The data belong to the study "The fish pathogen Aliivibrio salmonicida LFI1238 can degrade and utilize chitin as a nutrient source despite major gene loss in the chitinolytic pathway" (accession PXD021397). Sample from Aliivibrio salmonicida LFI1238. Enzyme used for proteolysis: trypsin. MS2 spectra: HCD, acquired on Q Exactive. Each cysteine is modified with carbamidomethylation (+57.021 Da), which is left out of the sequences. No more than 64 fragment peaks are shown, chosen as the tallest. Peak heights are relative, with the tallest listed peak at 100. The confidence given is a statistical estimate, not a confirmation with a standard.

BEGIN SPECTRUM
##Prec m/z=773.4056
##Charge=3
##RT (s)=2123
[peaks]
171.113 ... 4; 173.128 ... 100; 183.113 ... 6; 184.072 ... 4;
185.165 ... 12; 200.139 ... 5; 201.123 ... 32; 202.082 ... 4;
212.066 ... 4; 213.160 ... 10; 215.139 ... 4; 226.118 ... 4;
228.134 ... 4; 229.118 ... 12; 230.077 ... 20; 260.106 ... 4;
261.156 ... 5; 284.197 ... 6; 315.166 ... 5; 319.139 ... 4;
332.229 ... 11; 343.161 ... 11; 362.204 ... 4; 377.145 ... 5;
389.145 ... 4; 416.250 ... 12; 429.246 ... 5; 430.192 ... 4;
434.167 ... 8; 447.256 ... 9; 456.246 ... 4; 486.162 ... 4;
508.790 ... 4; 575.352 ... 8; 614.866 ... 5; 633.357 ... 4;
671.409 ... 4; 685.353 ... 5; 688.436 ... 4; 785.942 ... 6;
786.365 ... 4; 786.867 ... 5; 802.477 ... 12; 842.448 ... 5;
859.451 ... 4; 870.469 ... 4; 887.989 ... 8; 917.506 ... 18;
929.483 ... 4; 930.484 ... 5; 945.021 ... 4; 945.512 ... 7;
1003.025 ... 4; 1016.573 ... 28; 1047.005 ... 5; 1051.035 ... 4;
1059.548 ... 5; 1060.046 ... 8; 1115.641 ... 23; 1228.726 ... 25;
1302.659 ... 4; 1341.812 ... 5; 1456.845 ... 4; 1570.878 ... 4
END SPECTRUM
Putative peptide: SLNDNGFNDILVVDNLKDGKK
Chance of being right: 99%
Modified residues: none; Theoretical neutral mass: 2317.1914 Da; Precursor error: +1.5 ppm; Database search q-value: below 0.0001; Protein: ADP-L-glycero-D-manno-heptose-6-epimerase (hldD, B6EPB6); Location: 18-38; Residues whose order the peaks leave open: S1-L2, G6-F7, G19-K21
Peak assignments: y3 at 332.229, y4 at 447.256, y5 at 575.352, y6 at 688.436, y7 at 802.477, y8 at 917.506, y9 at 1016.573, y9²⁺ at 508.790, y10 at 1115.641, y11 at 1228.726, y11²⁺ at 614.866, y12 at 1341.812, y12²⁺ at 671.409, y13 at 1456.845, y14 at 1570.878, y14²⁺ at 785.942, y16²⁺ at 887.989, y19²⁺ at 1059.548, b2 at 201.123, b3 at 315.166, b4 at 430.192, y4-H2O at 429.246, y19-NH3²⁺ at 1051.035, b2-H2O at 183.113, a2 at 173.128, internal-LV-CO at 185.165, internal-LN-CO at 200.139, internal-ND-CO at 202.082, internal-LV at 213.160, internal-LN at 228.134, internal-DI at 229.118, internal-ND at 230.077, internal-NGF at 319.139, internal-LND at 343.161, internal-FND at 377.145, internal-DNGF at 434.167, internal-NDIL at 456.246, y19²⁺ iso1 at 1060.046